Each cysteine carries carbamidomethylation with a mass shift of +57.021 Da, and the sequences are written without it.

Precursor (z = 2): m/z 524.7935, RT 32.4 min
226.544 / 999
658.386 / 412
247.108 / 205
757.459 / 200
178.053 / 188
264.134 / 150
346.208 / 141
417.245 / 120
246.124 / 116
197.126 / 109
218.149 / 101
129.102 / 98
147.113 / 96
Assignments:
147.113 → y1 +K
218.149 → y2 +A
346.208 → y4 +GA
417.245 → y5 +A
658.386 → y8 +GAL
757.459 → y9 +V
129.102 → y1-H2O
264.134 → a2
Candidates, best first: {"QYVGALAGAAK": "confident"}
Modifications: none
Formula: C47H77N13O14
Theoretical neutral mass: 1047.5713 Da
Precursor mass error: +1.1 ppm
Intensity explained: 45%
Cleavages seen: 6 of 10
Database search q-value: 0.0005
Precursor neutral mass: 1047.572 Da

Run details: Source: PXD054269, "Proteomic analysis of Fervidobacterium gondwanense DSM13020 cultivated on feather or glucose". In terms of species, the sample is from Fervidobacterium gondwanense DSM 13020. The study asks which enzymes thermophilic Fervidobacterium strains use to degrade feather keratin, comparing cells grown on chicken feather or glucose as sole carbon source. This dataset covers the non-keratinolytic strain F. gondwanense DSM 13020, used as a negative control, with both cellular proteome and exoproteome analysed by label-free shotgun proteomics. Recorded for this sample: strain: DSM 13020; genome: CP126501. The proteins were cleaved with trypsin. Recorded on Orbitrap Exploris 480.